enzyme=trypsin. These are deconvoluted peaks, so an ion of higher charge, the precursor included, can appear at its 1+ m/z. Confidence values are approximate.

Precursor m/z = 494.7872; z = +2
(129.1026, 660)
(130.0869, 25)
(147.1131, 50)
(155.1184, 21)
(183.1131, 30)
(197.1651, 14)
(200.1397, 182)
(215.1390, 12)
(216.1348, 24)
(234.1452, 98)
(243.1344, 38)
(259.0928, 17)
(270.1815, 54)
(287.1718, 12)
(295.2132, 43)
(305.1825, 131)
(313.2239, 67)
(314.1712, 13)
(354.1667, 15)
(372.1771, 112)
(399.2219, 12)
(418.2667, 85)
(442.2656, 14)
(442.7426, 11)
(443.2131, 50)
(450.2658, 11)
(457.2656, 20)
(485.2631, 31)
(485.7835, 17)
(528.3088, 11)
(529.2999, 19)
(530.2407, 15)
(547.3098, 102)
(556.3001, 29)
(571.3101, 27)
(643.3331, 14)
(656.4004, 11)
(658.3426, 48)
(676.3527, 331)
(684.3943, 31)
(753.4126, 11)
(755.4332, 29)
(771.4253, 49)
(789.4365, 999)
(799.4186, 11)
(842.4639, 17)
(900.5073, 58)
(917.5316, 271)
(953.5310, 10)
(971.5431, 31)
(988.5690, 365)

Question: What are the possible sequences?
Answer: AKLEEIASK
Reliability: firm, 99%
Other contenders: -

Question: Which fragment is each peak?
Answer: 789.4365: y7, 129.1026: y1-H2O, 988.5690: precursor, 676.3527: y6, 917.5316: y8, 200.1397: b2, 305.1825: y3, 372.1771: internal LEE, 547.3098: y5, 234.1452: y2, 418.2667: y4, 313.2239: b3, 900.5073: y8-NH3, 147.1131: y1, 443.2131: internal EEIA, 771.4253: y7-H2O, 658.3426: y6-H2O, 295.2132: b3-H2O, 243.1344: internal LE, 684.3943: b6, 485.2631: internal LEEI, 183.1131: b2-NH3, 755.4332: b7, 571.3101: b5, 130.0869: y1-NH3, 216.1348: y2-H2O, 529.2999: y5-H2O, 842.4639: b8, 259.0928: internal EE, 485.7835: precursor-H2O^2+, 354.1667: internal LEE-H2O, 442.2656: b4, 314.1712: internal EIA, 215.1390: internal LE-CO, 287.1718: y3-H2O, 656.4004: a6, 450.2658: y8-H2O^2+

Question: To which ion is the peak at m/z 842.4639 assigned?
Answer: That peak, m/z 842.4639, is b8: the first 8 residues (AKLEEIAS), charge 1+.

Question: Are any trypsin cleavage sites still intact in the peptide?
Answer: Yes; the enzyme missed 1, after K2.

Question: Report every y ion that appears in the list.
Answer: y1, y2, y3, y4, y5, y6, y7 and y8.

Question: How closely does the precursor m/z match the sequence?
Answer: -0.2 ppm, based on a calculated m/z of 494.7873.